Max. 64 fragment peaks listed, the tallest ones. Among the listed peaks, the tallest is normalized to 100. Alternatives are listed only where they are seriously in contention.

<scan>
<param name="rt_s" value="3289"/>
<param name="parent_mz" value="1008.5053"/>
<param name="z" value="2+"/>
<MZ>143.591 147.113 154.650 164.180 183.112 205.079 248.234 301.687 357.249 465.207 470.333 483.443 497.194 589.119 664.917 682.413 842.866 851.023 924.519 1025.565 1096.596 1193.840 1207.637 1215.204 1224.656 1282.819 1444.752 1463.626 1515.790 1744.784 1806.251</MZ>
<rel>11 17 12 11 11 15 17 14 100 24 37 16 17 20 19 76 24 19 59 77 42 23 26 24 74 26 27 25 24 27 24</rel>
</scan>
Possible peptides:
1. EVNGTAGYQATGANPDLPLK, probability 0.99
Modified residues: none | Precursor mass error: +0.0 ppm | Matched intensity: 60% | Cleavages seen: 10 of 19 | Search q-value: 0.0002 | Precursor neutral mass: 2014.996 Da
Fragment assignments:
ion	m/z
y1	147.113
y3	357.249
y4	470.333
y6	682.413
y9	924.519
y10	1025.565
y11	1096.596
y12-17	1207.637
y12	1224.656
y14	1444.752
y15	1515.790

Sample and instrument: Organism(s): Candidatus Thiodictyon syntrophicum str. Cad16. Sample conditions: strain: Cad16T; genome: GCA_002813775.1; material: cells from in situ dialysis bag culture; medium: autotrophic Pfennig's medium II; setting: Lake Cadagno chemocline, in situ. The digesting enzyme was trypsin. Instrument used: Q Exactive. Fragmentation used: HCD.